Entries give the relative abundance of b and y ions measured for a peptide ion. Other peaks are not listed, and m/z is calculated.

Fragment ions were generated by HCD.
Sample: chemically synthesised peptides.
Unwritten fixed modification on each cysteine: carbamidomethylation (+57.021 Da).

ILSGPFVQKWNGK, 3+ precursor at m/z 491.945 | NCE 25
1103.600 2 <y_9>
1006.547 9 <y_8>
859.478 18 <y_7>
842.477 2 <b_8>
760.410 34 <y_6>
680.872 233 <y_12^2+>
632.352 15 <y_5>
624.330 999 <y_11^2+>
580.814 67 <y_10^2+>
552.303 73 <y_9^2+>
504.257 17 <y_4>
503.777 2 <y_8^2+>
430.243 2 <y_7^2+>
318.177 12 <y_3>
314.207 4 <b_3>
227.175 100 <b_2>
204.134 11 <y_2>
147.113 6 <y_1>

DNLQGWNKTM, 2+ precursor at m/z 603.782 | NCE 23
1057.506 464 <b_9>
977.487 163 <y_8>
956.458 323 <b_8>
864.403 476 <y_7>
828.363 144 <b_7>
736.345 997 <y_6>
714.321 225 <b_6>
679.323 182 <y_5>
546.269 32 <y_9^2+>
529.257 981 <b_9^2+>
528.241 153 <b_5>
493.244 372 <y_4>
489.247 253 <y_8^2+>
478.733 255 <b_8^2+>
471.220 443 <b_4>
432.705 52 <y_7^2+>
379.201 262 <y_3>
343.161 684 <b_3>
251.106 999 <y_2>
230.077 955 <b_2>
150.058 822 <y_1>

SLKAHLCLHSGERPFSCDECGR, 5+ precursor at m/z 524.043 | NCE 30
778.814 277 <y_13^2+>
742.346 150 <b_19^3+>
739.651 79 <y_18^3+>
735.298 166 <y_12^2+>
699.332 445 <b_18^3+>
693.965 161 <y_17^3+>
660.989 168 <b_17^3+>
656.270 125 <y_16^3+>
636.241 284 <y_5>
607.646 398 <b_16^3+>
578.635 108 <b_15^3+>
574.306 39 <b_10^2+>
565.232 53 <y_14^3+>
537.314 107 <b_5>
530.790 215 <b_9^2+>
521.214 406 <y_4>
497.261 91 <b_13^3+>
445.228 45 <b_12^3+>
405.718 80 <b_7^2+>
400.255 48 <b_4>
392.171 999 <y_3>
383.206 43 <b_10^3+>
354.196 102 <b_9^3+>
269.161 135 <b_5^2+>
232.140 443 <y_2>
201.123 231 <b_2>
196.589 55 <y_3^2+>
175.119 178 <y_1>

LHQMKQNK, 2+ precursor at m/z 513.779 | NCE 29
880.446 95 <b_7>
776.408 687 <y_6>
648.350 203 <y_5>
517.309 65 <y_4>
457.237 750 <y_7^2+>
379.209 202 <b_3>
261.156 70 <y_2>
251.150 999 <b_2>
147.113 304 <y_1>

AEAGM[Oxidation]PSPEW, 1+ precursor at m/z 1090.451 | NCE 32
886.361 27 <b_9>
660.266 67 <b_7>
615.277 534 <y_5>
518.225 118 <y_4>
476.181 186 <b_5>
431.193 999 <y_3>
334.140 38 <y_2>
329.146 85 <b_4>
272.124 21 <b_3>
205.097 27 <y_1>
201.087 30 <b_2>

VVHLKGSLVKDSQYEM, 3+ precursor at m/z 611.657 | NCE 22
999.445 12 <y_8>
933.588 71 <b_9>
900.377 31 <y_7>
867.448 8 <y_15^2+>
842.457 999 <b_15^2+>
817.914 136 <y_14^2+>
777.936 624 <b_14^2+>
772.282 6 <y_6>
749.385 36 <y_13^2+>
696.404 293 <b_13^2+>
632.375 26 <b_12^2+>
588.859 33 <b_11^2+>
577.382 19 <b_5>
531.345 28 <b_10^2+>
467.298 75 <b_9^2+>
449.287 29 <b_4>
442.164 51 <y_3>
417.763 42 <b_8^2+>
361.221 5 <b_7^2+>
336.203 70 <b_3>
279.101 152 <y_2>
199.144 54 <b_2>
150.058 617 <y_1>

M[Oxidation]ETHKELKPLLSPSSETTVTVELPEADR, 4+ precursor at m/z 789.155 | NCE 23
1227.625 184 <b_22^2+>
1128.589 85 <y_10>
1113.570 131 <b_20^2+>
1063.046 277 <b_19^2+>
1029.521 486 <y_9>
1013.512 187 <b_18^2+>
1013.508 187 <b_8>
962.988 213 <b_17^2+>
928.473 303 <y_8>
912.464 116 <b_16^2+>
856.447 101 <b_23^3+>
829.405 713 <y_7>
818.753 180 <b_22^3+>
742.716 210 <b_20^3+>
712.384 83 <b_12^2+>
700.362 297 <y_6>
676.010 73 <b_18^3+>
587.278 999 <y_5>
294.143 160 <y_5^2+>
175.119 130 <y_1>

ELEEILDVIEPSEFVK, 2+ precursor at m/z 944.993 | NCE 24
1275.683 644 <y_11>
1162.599 680 <y_10>
1047.572 372 <y_9>
948.504 999 <y_8>
941.483 534 <b_8>
842.414 375 <b_7>
835.420 770 <y_7>
727.387 224 <b_6>
706.377 813 <y_6>
614.303 524 <b_5>
501.219 602 <b_4>
372.177 317 <b_3>
243.134 140 <b_2>
147.113 176 <y_1>

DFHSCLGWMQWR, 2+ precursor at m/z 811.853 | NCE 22
1223.545 533 <y_9>
1136.513 297 <y_8>
1003.409 109 <b_8>
976.482 134 <y_7>
863.398 347 <y_6>
806.377 340 <y_5>
760.308 380 <b_6>
754.340 764 <y_11^2+>
680.806 999 <y_10^2+>
489.257 163 <y_3>
487.194 154 <b_4>
400.162 517 <b_3>
175.119 151 <y_1>

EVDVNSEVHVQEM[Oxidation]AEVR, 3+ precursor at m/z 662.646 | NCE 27
1114.531 79 <y_9>
977.472 74 <y_8>
928.944 15 <y_16^2+>
879.410 681 <y_15^2+>
878.404 138 <y_7>
872.400 24 <b_8>
821.896 213 <y_14^2+>
792.354 7 <b_14^2+>
772.362 999 <y_13^2+>
750.345 47 <y_6>
715.341 423 <y_12^2+>
671.825 82 <y_11^2+>
644.289 33 <b_6>
621.302 32 <y_5>
607.303 127 <y_10^2+>
557.769 133 <y_9^2+>
489.240 8 <y_8^2+>
474.267 20 <y_4>
443.214 20 <b_4>
403.230 15 <y_3>
344.145 79 <b_3>
274.187 74 <y_2>
229.118 111 <b_2>
175.119 36 <y_1>

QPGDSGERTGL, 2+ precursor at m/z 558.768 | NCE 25
891.417 347 <y_9>
834.395 51 <y_8>
719.368 778 <y_7>
632.336 999 <y_6>
575.315 216 <y_5>
494.738 205 <y_10^2+>
446.272 340 <y_4>
446.212 162 <y_9^2+>
360.188 65 <y_7^2+>
290.171 167 <y_3>
189.123 260 <y_2>
132.102 142 <y_1>

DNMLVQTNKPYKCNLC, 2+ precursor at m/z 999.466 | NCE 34
1637.814 13 <y_13>
1524.730 55 <y_12>
1432.725 7 <b_12>
1425.661 48 <y_11>
1297.603 61 <y_10>
1196.555 35 <y_9>
1082.512 55 <y_8>
954.417 241 <y_7>
857.364 21 <y_6>
802.376 13 <b_7>
762.869 12 <y_12^2+>
701.329 12 <b_6>
694.301 99 <y_5>
573.270 68 <b_5>
566.206 34 <y_4>
474.202 302 <b_4>
406.175 15 <y_3>
361.118 839 <b_3>
292.133 74 <y_2>
230.077 999 <b_2>
179.048 121 <y_1>